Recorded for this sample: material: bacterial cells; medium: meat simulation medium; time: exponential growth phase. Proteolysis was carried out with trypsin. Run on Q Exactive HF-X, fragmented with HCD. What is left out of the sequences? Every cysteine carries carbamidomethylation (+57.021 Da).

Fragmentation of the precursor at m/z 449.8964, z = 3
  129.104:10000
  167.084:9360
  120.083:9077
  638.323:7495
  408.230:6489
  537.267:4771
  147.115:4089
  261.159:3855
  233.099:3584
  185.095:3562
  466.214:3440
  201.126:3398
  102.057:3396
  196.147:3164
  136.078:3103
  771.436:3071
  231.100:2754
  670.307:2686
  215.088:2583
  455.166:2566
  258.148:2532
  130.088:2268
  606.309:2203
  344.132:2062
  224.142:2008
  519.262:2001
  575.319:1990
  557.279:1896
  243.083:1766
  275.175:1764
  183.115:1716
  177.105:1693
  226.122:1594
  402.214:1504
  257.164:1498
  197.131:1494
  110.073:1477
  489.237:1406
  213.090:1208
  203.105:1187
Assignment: QLFGESE[Dehydrated]GKDQK - unlikely, 10%; QLFGES[Dehydrated]EGKDQK - unlikely, 10%; QLFGE[Dehydrated]SEGKDQK - unlikely, 10%; something unlisted - likely, 70%
Too few site-determining ions to place the modification firmly.
Neutral mass: 1346.667 Da
Identified fragments under the best match:
120.083,imm F
130.088,y(1)-NH3
147.115,y(1)
224.142,b(2)-H2O
258.148,y(2)-NH3
275.175,y(2)
557.279,b(5)-H2O
575.319,y(5)